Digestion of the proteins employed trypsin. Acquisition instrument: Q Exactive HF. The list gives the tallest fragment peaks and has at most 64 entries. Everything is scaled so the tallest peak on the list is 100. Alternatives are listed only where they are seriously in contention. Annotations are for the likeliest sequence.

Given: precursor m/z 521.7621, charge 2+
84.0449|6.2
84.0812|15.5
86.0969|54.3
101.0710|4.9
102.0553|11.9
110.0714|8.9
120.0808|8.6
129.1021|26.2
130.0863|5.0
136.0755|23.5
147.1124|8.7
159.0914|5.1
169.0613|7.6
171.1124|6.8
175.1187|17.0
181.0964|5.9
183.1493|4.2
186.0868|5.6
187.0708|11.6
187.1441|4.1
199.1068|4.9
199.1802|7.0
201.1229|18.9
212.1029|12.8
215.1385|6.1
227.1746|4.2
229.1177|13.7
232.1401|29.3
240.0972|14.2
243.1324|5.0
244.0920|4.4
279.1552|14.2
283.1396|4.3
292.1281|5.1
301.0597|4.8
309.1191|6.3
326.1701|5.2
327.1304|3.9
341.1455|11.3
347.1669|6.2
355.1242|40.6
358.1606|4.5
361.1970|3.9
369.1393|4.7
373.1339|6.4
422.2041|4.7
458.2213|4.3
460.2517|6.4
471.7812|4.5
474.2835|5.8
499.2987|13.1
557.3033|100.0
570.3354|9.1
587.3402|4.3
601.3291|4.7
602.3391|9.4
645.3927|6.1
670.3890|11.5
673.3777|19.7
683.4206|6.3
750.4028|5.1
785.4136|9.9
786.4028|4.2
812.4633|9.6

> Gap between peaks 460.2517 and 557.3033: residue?
The step is 97.0516; proline (P) has residue mass 97.0528 and matches it.

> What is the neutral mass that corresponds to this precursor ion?
The calculation (m/z − 1.00728) × 2 returns 1041.510 Da.

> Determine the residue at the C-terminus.
The residue is arginine (R).

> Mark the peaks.
175.1187	y1 +R
232.1401	y2 +G
347.1669	y3 +D
460.2517	y4 +L
557.3033	y5 +P
279.1552	y5^2+
670.3890	y6 +L
785.4136	y7 +D
187.0708	b2 +EG
373.1339	b4 +AD
169.0613	b2-H2O
240.0972	b3-H2O
355.1242	b4-H2O
102.0553	a1
244.0920	internal GAD
326.1701	internal DLP
84.0449	E-H2O immonium
86.0969	L/I immonium

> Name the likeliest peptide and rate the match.
EGADLPLDGR
Conf.: 0.99
Probable second peptide in the scan: VEELAPNLR (2+), giving b2 229.1177, b3 358.1606, y4 499.2987, y5 570.3354, y6 683.4206, y7 812.4633